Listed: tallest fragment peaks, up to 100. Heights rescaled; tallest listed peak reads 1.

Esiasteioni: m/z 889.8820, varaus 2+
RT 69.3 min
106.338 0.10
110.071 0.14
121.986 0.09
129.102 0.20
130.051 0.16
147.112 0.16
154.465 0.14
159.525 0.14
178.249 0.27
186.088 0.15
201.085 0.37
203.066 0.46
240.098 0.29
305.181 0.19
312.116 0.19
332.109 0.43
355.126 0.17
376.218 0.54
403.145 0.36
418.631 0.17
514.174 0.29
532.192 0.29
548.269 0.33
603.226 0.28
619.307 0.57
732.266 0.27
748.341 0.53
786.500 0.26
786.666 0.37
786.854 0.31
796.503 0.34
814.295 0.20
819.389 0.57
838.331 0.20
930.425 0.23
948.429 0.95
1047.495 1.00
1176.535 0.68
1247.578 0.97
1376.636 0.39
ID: SDEAEAEVEAEAGDAGTK
Est. probability: 99%
PTMs: none; Theoretical neutral mass: 1777.7490 Da; Precursor mass error: +0.3 ppm; Share of listed intensity explained: 73%
Assigned peaks:
y1-H2O	129.102
y1	147.112
EA internal	201.085
b2	203.066
y3	305.181
b3	332.109
y4	376.218
b4	403.145
b5-H2O	514.174
b5	532.192
y6	548.269
b6	603.226
y7	619.307
b7	732.266
y8	748.341
y9	819.389
y10-H2O	930.425
y10	948.429
y11	1047.495
y12	1176.535
y13	1247.578
y14	1376.636

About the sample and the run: Recorded for this sample: organism: Saccharomyces cerevisiae. Digestion: trypsin. Fragmentation type: HCD.